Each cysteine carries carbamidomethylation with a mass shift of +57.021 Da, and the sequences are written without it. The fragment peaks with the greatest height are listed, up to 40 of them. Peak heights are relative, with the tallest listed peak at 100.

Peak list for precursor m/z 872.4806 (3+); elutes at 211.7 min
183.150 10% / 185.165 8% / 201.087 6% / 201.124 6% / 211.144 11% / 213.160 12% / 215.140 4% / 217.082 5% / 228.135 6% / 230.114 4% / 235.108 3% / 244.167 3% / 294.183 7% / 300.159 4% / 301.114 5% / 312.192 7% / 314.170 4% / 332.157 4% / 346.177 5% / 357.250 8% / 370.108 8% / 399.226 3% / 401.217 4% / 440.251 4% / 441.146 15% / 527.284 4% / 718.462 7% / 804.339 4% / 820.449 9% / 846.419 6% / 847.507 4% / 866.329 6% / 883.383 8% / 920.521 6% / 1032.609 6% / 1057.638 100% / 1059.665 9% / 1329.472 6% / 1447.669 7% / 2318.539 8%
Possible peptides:
- AELATDEYLPITQLPLEGFILLR (tentative, 60%)
- another sequence or form (tentative, 40%)
Observed mass: 2614.420 Da
Identified fragments:
  201.087 b2
  294.183 internal-PIT-H2O
  312.192 internal-PIT
  314.170 b3
  440.251 internal-PITQ
  718.462 y6
  847.507 y7
  1057.638 y9

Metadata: Taxon: Schistosoma mansoni. Sample conditions: material: male head; time: adult, 45 days after mouse infection; sex: male. The protease used was trypsin.